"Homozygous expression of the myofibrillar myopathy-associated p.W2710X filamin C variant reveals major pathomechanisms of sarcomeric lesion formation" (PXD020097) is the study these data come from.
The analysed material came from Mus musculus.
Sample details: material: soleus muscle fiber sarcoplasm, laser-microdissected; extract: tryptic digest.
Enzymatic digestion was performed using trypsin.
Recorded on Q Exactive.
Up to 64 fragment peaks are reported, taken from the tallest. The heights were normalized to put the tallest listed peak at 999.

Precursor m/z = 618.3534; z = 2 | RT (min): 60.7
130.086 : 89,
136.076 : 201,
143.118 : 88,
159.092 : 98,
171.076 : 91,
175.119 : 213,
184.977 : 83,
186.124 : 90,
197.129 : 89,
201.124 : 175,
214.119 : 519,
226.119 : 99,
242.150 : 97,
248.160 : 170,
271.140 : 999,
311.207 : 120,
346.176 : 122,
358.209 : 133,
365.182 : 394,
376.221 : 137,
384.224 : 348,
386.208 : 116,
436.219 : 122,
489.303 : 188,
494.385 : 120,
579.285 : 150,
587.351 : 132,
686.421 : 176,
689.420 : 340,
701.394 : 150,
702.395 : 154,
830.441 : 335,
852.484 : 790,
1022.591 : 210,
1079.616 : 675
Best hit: [Carbamidomethyl]-VGGIYTVLQTK
Match confidence: probable, 85%
Competing matches: something else [outside chance, 15%]
Molecular formula: C56H94N14O17; Monoisotopic mass: 1234.6921 Da; Mass error: +0.1 ppm; Explained intensity: 64%; Bond coverage: 8 of 10; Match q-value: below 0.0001; Order taken from the database: T6-V7, T10-K11
Assigned peaks: b3+ = 271.140, y7+ = 852.484, y10+ = 1079.616, b2+ = 214.119, b4+ = 384.224, y6+ = 689.420, y9+ = 1022.591, imm(Y) = 136.076, y4+ = 489.303, int. TV = 201.124, y2+ = 248.160, y3+ = 376.221, y3-H2O+ = 358.209, int. LQ = 242.150, a2+ = 186.124, y1-NH3+ = 130.086